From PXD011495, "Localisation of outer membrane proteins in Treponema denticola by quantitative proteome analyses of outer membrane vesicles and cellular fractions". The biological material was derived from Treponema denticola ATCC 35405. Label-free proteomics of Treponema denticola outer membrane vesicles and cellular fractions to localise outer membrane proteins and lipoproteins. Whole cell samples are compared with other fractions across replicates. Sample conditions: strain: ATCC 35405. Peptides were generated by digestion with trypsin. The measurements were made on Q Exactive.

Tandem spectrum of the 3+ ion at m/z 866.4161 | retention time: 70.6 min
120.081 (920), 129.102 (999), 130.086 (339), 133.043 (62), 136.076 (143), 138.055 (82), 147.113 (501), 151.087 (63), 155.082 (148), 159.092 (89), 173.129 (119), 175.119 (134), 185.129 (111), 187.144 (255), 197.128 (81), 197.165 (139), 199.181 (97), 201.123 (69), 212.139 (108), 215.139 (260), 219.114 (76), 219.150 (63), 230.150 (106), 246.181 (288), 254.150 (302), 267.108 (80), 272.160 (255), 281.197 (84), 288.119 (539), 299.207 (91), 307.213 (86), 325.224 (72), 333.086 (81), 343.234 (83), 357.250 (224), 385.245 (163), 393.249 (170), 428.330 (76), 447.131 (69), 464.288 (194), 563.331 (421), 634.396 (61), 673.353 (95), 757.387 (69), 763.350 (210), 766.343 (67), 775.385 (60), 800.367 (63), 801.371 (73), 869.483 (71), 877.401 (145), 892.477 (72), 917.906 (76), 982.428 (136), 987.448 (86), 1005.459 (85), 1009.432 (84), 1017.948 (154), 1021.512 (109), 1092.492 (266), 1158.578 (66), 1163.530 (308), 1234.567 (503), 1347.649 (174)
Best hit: KTIIC[Carbamidomethyl]GDNFFNEHEEEAVAFVK
Confidence in the match: 99%
PTMs: carbamidomethylation on C5
Calculated monoisotopic mass: 2596.2268 Da
Explained intensity: 43%
Cleavages seen: 12 of 21
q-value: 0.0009
Species: Treponema denticola
Measured neutral mass: 2596.226 Da
Cleavage: one end was not made by the enzyme
Residues whose order the peaks leave open: K1-T2, I4-E12
Peak assignments: 120.081 imm. F | 129.102 y1-H2O | 130.086 y1-NH3 | 133.043 imm. C(cam) | 147.113 y1 | 197.128 y3 2+ | 212.139 b2-H2O | 230.150 b2 | 246.181 y2 | 325.224 b3-H2O | 333.086 internal C[Carbamidomethyl]GD | 343.234 b3 | 393.249 y3 | 447.131 internal C[Carbamidomethyl]GDN | 464.288 y4 | 634.396 y6 | 892.477 y8 | 917.906 b15 2+ | 982.428 b16 2+ | 1009.432 b17-NH3 2+ | 1017.948 b17 2+ | 1021.512 y9 | 1158.578 y10